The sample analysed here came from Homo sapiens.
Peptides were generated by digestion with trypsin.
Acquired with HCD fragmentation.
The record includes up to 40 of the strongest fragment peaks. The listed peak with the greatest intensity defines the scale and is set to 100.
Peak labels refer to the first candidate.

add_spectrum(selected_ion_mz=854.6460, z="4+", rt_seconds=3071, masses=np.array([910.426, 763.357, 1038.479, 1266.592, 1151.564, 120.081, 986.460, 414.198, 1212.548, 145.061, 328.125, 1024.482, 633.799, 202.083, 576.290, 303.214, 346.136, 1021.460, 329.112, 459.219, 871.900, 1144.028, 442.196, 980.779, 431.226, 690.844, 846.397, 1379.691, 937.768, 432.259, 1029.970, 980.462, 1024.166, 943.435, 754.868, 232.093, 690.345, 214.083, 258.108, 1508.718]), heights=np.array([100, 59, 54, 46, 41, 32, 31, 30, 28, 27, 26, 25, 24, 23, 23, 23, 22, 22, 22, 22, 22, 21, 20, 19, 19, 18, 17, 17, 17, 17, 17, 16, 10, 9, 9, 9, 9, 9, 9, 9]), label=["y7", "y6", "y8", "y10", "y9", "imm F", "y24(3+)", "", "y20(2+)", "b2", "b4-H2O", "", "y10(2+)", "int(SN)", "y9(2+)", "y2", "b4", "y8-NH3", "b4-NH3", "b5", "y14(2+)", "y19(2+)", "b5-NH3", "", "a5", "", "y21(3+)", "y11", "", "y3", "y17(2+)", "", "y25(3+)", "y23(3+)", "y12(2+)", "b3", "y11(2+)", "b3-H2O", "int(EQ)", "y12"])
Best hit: SGSNIEQYIHDLDSNSFELDLQFSEDEKR (near certain)
PTMs: none
Precursor error: +1.8 ppm
Bond coverage: 19 of 28
Stretches of unproven order: S1-G2, Q7-Y8, D11-L12, D13-N15, S16-F17, S24-D26, K28-R29